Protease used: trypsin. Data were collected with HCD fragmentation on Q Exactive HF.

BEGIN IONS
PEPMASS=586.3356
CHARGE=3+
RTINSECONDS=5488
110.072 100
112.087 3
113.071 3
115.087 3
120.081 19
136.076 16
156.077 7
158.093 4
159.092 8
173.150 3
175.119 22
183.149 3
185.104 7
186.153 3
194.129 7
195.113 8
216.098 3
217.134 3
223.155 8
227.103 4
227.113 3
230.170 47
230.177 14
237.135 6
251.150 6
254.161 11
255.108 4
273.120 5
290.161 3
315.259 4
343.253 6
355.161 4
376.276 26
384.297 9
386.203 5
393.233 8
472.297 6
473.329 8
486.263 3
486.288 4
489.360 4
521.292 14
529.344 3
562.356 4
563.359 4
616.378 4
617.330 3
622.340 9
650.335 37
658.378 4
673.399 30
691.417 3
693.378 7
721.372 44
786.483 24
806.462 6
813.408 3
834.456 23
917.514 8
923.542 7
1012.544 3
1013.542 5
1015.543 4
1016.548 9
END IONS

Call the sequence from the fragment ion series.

The precursor, m/z 586.3356 with charge state 3+, has neutral mass 1755.985 Da.

Series: y; read from: C-terminus; start: water plus a proton (19.018):
y1 175.119: +156.101 = R
y ion 529.344: +354.225 = a stretch that the mass alone does not identify
y ion 616.378: +87.034 = S
y ion 673.399: +57.021 = G
y ion 786.483: +113.084 = L/I
y ion 923.542: +137.059 = H
Step from the last y ion to MH+: 833.45 = a stretch that the mass alone does not identify

b series from the N-terminal end, starting value H+ (1.007):
b1 393.233: +392.226 = Y with the terminal +229.16
b2 521.292: +128.059 = Q
b3 650.335: +129.043 = E
b4 721.372: +71.037 = A
b5 834.456: +113.084 = L/I

These steps get as far as [TMT6plex]-YQEALHLGS<354.225>R, leaving the gaps open. Each L may be isoleucine.

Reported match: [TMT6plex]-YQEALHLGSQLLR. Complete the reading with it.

- QLL: calculated 354.227, observed 354.225
Its calculated mass is 1755.983 Da, and the precursor gives 1755.985.

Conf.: high
Interpreted peaks: 175.12 (y1) | 529.34 (y4) | 616.38 (y5) | 673.40 (y6) | 786.48 (y7) | 923.54 (y8) | 393.23 (b1) | 521.29 (b2) | 650.34 (b3) | 721.37 (b4) | 834.46 (b5) | 486.26 (b6 2+) | 158.09 (y1-NH3) | 622.34 (a3) | 693.38 (a4) | 806.46 (a5) | 216.10 (internal-SQ) | 223.16 (internal-LH-CO) | 251.15 (internal-LH) | 255.11 (internal-GSQ-H2O) | 273.12 (internal-GSQ) | 386.20 (internal-LGSQ) | 110.07 (immonium H) | 112.09 (immonium R-NH3) | 136.08 (immonium Y) | 230.17 (intact tag)